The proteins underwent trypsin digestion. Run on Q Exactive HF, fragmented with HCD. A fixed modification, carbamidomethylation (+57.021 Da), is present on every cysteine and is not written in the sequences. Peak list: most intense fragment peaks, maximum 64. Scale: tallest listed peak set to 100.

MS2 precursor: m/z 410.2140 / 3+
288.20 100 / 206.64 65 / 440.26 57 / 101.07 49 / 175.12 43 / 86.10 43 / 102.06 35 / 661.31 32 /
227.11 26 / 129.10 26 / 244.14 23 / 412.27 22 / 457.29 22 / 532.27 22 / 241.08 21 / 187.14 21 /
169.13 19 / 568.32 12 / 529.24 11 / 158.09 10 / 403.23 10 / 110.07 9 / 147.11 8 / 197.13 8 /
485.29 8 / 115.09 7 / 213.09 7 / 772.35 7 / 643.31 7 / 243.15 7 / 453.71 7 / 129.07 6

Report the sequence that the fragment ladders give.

The precursor is at m/z 410.2140, its charge is 3+, and its neutral mass is 1227.620 Da.

Start at 19.018 (water plus a proton) and follow the y series from the C-terminus:
y1 175.12: +156.10 = R
y2 288.20: +113.08 = L/I
y3 403.23: +115.03 = D
y4 532.27: +129.04 = E
y5 661.31: +129.04 = E
From the last y ion to the whole peptide (MH+): 567.32 = a gap of unknown composition

b fragments, read from the N-terminus, starting with one proton (1.007):
b2 244.14: +243.13 = perhaps D + K, or R + S (order unknown)
b4 440.26: +196.12 = perhaps P + V (order unknown)
b5 568.32: +128.06 = Q

What the steps support is {243.13}{196.12}QEEDLR; they leave the rest open. Leu and Ile weigh the same, so both are written L.

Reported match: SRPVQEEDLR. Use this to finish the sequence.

243.13 = SR (calculated 243.133)
196.12 = PV (calculated 196.121)
Peptide mass: 1227.621 Da (calculated).

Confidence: near certain
Ions assigned: 175.12: y1 | 288.20: y2 | 403.23: y3 | 532.27: y4 | 661.31: y5 | 244.14: b2 | 440.26: b4 | 568.32: b5 | 158.09: y1-NH3 | 643.31: y5-H2O | 772.35: y6-NH3 | 227.11: b2-NH3 | 412.27: a4 | 169.13: internal PV-CO | 197.13: internal PV | 86.10: imm. L/I | 101.07: imm. Q | 102.06: imm. E